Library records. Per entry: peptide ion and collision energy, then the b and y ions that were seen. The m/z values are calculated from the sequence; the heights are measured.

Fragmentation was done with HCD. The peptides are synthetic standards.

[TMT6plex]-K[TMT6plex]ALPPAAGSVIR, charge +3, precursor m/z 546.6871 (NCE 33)
[386.278, 100] [b3^2],
[867.505, 47] [y9],
[329.736, 38] [b2^2],
[434.256, 30] [y9^2],
[770.452, 24] [y8],
[626.395, 11] [b9^2],
[771.549, 11] [b3],
[175.119, 10] [y1],
[385.730, 10] [y8^2],
[658.465, 9] [b2],
[294.218, 7] [b1^2],
[673.399, 7] [y7],
[518.850, 6] [b6^2],
[434.805, 5] [b4^2],
[582.879, 5] [b8^2],
[602.362, 5] [y6],
[531.325, 4] [y5],
[587.428, 4] [b1],
[554.368, 3] [b7^2],
[675.929, 2] [b10^2],
[732.471, 2] [b11^2],
[980.589, 2] [y10],
[1051.626, 2] [y11],
[288.203, 1] [y2]

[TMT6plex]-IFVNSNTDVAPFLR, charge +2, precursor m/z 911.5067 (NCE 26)
[702.430, 100] [y6],
[1120.584, 81] [b8],
[343.254, 78] [b1],
[703.434, 51] [b4],
[1479.759, 46] [y13],
[589.391, 38] [b3],
[490.323, 34] [b2],
[1290.689, 32] [b10],
[1233.622, 30] [y11],
[175.119, 25] [y1],
[532.324, 25] [y4],
[1119.579, 16] [y10],
[1219.652, 16] [b9],
[1332.691, 16] [y12],
[603.361, 15] [y5],
[904.509, 10] [b6],
[790.466, 6] [b5],
[1032.547, 6] [y9],
[1647.894, 6] [b13],
[817.457, 5] [y7],
[918.504, 5] [y8],
[1005.557, 4] [b7],
[288.203, 3] [y2],
[740.383, 2] [y13^2],
[1534.810, 2] [b12]

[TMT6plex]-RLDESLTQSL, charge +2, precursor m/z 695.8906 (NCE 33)
[586.827, 100] [b8^2],
[630.343, 85] [b9^2],
[522.798, 35] [b7^2],
[219.134, 24] [y2],
[614.382, 23] [b3],
[943.541, 19] [b6],
[1044.589, 18] [b7],
[472.274, 16] [b6^2],
[1172.647, 14] [b8],
[132.102, 12] [y1],
[415.732, 8] [b5^2],
[347.193, 7] [y3],
[830.457, 7] [b5],
[386.271, 6] [b1],
[743.425, 6] [b4],
[448.240, 3] [y4],
[777.399, 3] [y7],
[499.355, 2] [b2],
[1259.679, 2] [b9]

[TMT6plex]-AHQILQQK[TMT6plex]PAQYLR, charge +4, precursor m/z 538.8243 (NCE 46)
[438.266, 100] [b2],
[283.666, 60] [b3^2],
[301.207, 51] [b1],
[566.325, 37] [b3],
[747.415, 27] [y6],
[175.119, 20] [y1],
[219.637, 18] [b2^2],
[737.441, 7] [y10^2],
[552.840, 6] [y7^2],
[650.362, 6] [y5],
[679.409, 6] [b4],
[680.899, 6] [y9^2],
[340.208, 5] [b4^2],
[616.869, 5] [y8^2],
[451.266, 4] [y3],
[579.325, 4] [y4],
[288.203, 3] [y2],
[469.294, 3] [b8^3],
[792.493, 2] [b5],
[396.750, 1] [b5^2],
[1104.673, 1] [y7]

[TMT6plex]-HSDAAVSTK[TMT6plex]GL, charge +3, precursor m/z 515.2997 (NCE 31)
[356.185, 100] [b5^2],
[711.362, 94] [b5],
[320.666, 73] [b4^2],
[734.461, 67] [y5],
[546.381, 26] [y3],
[647.429, 24] [y4],
[285.148, 19] [b3^2],
[405.719, 19] [b6^2],
[640.325, 19] [b4],
[810.431, 15] [b6],
[449.235, 13] [b7^2],
[833.529, 9] [y6],
[569.288, 8] [b3],
[367.734, 6] [y5^2],
[189.123, 5] [y2],
[678.388, 3] [b9^2],
[132.102, 2] [y1],
[367.229, 2] [b1],
[417.268, 2] [y6^2],
[706.899, 2] [b10^2],
[897.463, 2] [b7],
[324.218, 1] [y4^2],
[454.261, 1] [b2],
[904.567, 1] [y7]

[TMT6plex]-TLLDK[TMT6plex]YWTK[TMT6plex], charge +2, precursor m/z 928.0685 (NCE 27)
[592.366, 100] [y5^2],
[672.413, 55] [b4],
[1183.724, 35] [y5],
[376.276, 24] [y1],
[826.466, 17] [y4],
[444.302, 16] [b2],
[477.323, 16] [y2],
[663.403, 16] [y3],
[331.218, 13] [b1],
[557.386, 12] [b3],
[740.434, 10] [b8^2],
[1192.734, 10] [b6],
[1378.813, 10] [b7],
[762.963, 8] [y8^2],
[1029.671, 8] [b5],
[689.910, 7] [b7^2],
[1298.751, 7] [y6],
[649.879, 6] [y6^2],
[1411.835, 5] [y7],
[596.871, 4] [b6^2]

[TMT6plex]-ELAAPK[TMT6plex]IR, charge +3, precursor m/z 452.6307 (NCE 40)
[175.119, 100] [y1],
[543.334, 69] [b3],
[359.213, 61] [b1],
[472.297, 60] [b2],
[614.371, 41] [b4],
[534.845, 37] [b6^2],
[499.340, 30] [y7^2],
[742.514, 18] [y4],
[371.760, 17] [y4^2],
[884.588, 15] [y6],
[442.798, 11] [y6^2],
[591.387, 11] [b7^2],
[813.551, 10] [y5],
[407.279, 9] [y5^2],
[997.672, 9] [y7],
[288.203, 8] [y2],
[645.461, 2] [y3]

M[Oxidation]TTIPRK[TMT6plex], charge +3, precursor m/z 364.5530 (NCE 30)
[422.284, 100] [y5^2],
[315.218, 90] [y3^2],
[371.760, 40] [y4^2],
[472.808, 27] [y6^2],
[376.276, 14] [y1],
[266.692, 5] [y2^2],
[249.090, 2] [b2]

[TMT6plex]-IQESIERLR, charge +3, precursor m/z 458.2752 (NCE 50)
[343.254, 100] [b1],
[175.119, 88] [y1],
[471.313, 63] [b2],
[288.203, 32] [y2],
[600.355, 29] [b3],
[222.656, 8] [y3^2],
[687.387, 8] [b4],
[444.304, 5] [y3],
[387.235, 4] [y6^2],
[343.719, 2] [y5^2],
[773.463, 2] [y6],
[287.177, 1] [y4^2],
[902.505, 1] [y7]

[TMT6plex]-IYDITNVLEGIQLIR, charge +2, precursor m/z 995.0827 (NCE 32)
[621.345, 100] [b3],
[343.254, 58] [b1],
[1368.821, 42] [y12],
[699.451, 33] [y6],
[1646.911, 33] [y14],
[175.119, 25] [y1],
[734.429, 25] [b4],
[1048.588, 25] [b7],
[1255.737, 25] [y11],
[506.318, 17] [b2],
[835.476, 17] [b5],
[941.578, 17] [y8],
[949.519, 17] [b6],
[1154.689, 17] [y10],
[1290.714, 17] [b9],
[1483.848, 17] [y13],
[828.494, 8] [y7],
[1161.672, 8] [b8]

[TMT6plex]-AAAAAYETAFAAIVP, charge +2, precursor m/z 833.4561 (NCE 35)
[748.419, 100] [b6],
[585.356, 93] [b5],
[1049.547, 80] [b9],
[877.462, 60] [b7],
[978.509, 33] [b8],
[116.071, 27] [y1],
[514.319, 27] [b4],
[215.139, 20] [y2],
[1338.689, 20] [b12]

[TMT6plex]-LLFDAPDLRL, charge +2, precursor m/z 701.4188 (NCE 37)
[401.287, 100] [y3],
[718.434, 54] [b4],
[288.203, 41] [y2],
[684.404, 37] [y6],
[1001.551, 32] [b7],
[343.254, 29] [b1],
[456.338, 19] [b2],
[789.471, 17] [b5],
[603.407, 8] [b3],
[1059.583, 7] [y9],
[946.499, 6] [y8],
[635.871, 4] [b9^2],
[613.367, 3] [y5],
[799.431, 3] [y7],
[516.314, 1] [y4],
[1114.635, 1] [b8]